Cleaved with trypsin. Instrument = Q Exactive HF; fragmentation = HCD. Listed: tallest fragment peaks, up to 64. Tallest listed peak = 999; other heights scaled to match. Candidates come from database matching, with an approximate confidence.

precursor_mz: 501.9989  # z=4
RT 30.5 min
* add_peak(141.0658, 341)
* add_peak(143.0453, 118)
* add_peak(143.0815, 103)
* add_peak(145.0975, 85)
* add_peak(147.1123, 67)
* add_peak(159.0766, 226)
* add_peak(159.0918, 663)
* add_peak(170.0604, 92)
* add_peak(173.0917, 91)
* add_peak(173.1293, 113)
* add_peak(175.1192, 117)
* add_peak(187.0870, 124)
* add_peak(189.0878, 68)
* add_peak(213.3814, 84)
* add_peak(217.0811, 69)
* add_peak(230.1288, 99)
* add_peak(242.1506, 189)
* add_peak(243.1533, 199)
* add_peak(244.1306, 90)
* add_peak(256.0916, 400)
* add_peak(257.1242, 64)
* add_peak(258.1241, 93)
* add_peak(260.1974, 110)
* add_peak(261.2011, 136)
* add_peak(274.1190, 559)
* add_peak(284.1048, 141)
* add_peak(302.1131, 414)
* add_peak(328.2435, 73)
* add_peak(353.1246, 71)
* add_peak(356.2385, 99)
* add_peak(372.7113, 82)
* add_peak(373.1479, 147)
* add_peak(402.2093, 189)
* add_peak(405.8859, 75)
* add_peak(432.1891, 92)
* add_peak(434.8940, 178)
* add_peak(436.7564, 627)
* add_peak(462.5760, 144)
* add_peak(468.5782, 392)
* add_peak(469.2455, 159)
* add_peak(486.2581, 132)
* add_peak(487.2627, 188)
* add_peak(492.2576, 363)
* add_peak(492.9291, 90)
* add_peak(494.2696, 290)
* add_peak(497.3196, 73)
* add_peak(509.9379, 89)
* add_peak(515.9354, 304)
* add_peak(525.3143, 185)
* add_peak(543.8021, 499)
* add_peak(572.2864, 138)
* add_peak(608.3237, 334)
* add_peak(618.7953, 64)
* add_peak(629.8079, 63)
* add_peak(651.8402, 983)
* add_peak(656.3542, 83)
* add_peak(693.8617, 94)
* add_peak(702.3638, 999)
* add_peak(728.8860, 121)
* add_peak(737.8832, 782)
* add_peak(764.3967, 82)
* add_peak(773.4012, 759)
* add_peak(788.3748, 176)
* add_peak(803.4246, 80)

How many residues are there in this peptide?
Length: 19 residues.

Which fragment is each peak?
y(1) +R = 175.1192 | y(5) = 487.2627 | y(7)++ +TR = 372.7113 | y(8)++ +K = 436.7564 | y(9)++ +D = 494.2696 | y(10)++ +V = 543.8021 | y(11)++ +E = 608.3237 | y(11)+++ = 405.8859 | y(12)++ +S = 651.8402 | y(12)+++ = 434.8940 | y(13)++ +T = 702.3638 | y(13)+++ = 468.5782 | y(14)++ +A = 737.8832 | y(14)+++ = 492.2576 | y(15)++ +A = 773.4012 | y(15)+++ = 515.9354 | b(2) +GT = 159.0766 | y(15)-H2O++ = 764.3967 | b(2)-H2O = 141.0658 | b(3)-H2O = 256.0916 | AA internal = 143.0815 | AT-CO internal = 145.0975 | AT internal = 173.0917 | TS internal = 189.0878 | TD internal = 217.0811 | WA-CO internal = 230.1288 | DK internal = 244.1306 | WA internal = 258.1241 | DW-CO internal = 274.1190 | DW internal = 302.1131 | DWA internal = 373.1479 | imm. W = 159.0918

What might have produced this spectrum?
GTDWAATSEVDKTRPGGTR (secure)

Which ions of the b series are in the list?
b2.

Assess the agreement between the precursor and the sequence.
With a calculated m/z of 501.9988, the error comes to +0.2 ppm.

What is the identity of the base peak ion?
Peak m/z 702.3638 -> y(13)++: the last 13 residues (TSEVDKTRPGGTR), charge 2+.

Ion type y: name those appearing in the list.
y1, y5, y7, y8, y9, y10, y11, y12, y13, y14 and y15.